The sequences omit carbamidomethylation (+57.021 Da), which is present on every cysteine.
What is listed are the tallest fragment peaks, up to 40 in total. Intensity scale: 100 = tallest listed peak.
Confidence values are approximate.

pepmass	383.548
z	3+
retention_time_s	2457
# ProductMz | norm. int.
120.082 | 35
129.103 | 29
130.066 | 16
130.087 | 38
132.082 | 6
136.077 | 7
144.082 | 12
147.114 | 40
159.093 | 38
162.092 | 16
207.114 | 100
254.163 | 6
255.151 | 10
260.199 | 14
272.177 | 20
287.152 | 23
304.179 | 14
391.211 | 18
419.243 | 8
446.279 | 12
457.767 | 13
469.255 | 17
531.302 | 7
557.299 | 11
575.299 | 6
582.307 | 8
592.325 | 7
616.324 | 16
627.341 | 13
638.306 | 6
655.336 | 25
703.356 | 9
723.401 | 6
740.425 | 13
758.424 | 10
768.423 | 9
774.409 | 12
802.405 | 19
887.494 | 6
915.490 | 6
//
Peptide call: SFRPSQWIK, 99%
Chemical formula: C54H81N15O13 | Calculated monoisotopic mass: 1147.6138 Da | Measured neutral mass: 1147.622 Da | Order not fixed by the main ion series: P4-S5
Annotated peaks: y1 +K at 147.114, y2 +I at 260.199, y3 +W at 446.279, y6 +PSQ at 758.424, y7^2+ +R at 457.767, y8^2+ +F at 531.302, b3 +SFR at 391.211, b5 +PS at 575.299, b6 +Q at 703.356, y1-H2O at 129.103, y1-NH3 at 130.087, a2 at 207.114, int(RP) at 254.163, int(FR) at 304.179, int(RPSQ) at 469.255, immonium F at 120.082, immonium W at 159.093

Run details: The origin of the sample is Homo sapiens. Digestion: trypsin. Fragment ions were generated by HCD.